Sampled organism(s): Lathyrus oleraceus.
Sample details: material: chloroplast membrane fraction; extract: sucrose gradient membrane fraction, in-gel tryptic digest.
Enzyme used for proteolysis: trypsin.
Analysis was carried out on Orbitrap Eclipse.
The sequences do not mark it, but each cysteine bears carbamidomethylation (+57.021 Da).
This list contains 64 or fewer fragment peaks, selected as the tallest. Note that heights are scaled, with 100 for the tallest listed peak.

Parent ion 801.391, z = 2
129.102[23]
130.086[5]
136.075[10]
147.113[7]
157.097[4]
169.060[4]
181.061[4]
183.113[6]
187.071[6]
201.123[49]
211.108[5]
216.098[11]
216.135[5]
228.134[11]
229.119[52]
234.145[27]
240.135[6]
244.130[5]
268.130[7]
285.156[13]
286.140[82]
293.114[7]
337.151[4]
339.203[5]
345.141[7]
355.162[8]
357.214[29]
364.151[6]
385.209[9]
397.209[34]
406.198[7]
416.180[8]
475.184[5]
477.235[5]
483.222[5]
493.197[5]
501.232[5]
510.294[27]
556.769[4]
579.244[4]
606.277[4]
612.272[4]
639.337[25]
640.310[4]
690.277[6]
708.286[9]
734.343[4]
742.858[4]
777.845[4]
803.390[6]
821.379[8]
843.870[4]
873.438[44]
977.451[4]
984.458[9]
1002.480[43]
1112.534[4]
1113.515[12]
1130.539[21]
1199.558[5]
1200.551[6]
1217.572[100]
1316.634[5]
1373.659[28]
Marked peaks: y1-H2O+ (129.102), y1-NH3+ (130.086), Imm-Y (136.075), y1+ (147.113), GV internal (157.097), Q(deam)G internal (187.071), a2+ (201.123), b2-H2O+ (211.108), SQ internal (216.098), y2-H2O+ (216.135), b2+ (229.119), y2+ (234.145), GVS internal (244.130), b3-H2O+ (268.130), b3+ (286.140), YE internal (293.114), SQE internal (345.141), a4+ (357.214), EAY internal (364.151), b4+ (385.209), y3+ (397.209), YEL internal (406.198), SQEA internal (416.180), AYEL internal (477.235), EAYE internal (493.197), y4+ (510.294), y9-H2O++ (556.769), y5+ (639.337), y7+ (873.438), y8+ (1002.480), y9-H2O+ (1112.534), y9-NH3+ (1113.515), y9+ (1130.539), y10-H2O+ (1199.558), y10-NH3+ (1200.551), y10+ (1217.572), y11+ (1316.634), y12+ (1373.659)
Rank 1: VQ(deam)GVSQEAYELYSK
Match confidence: 98%
Close rivals: none
Mods: deamidation on Q2
Elemental formula: C71H108N16O26
Matched intensity: 83%
Neutral mass: 1600.767 Da
Residues the ladder does not order: V1-Q2, A8-Y9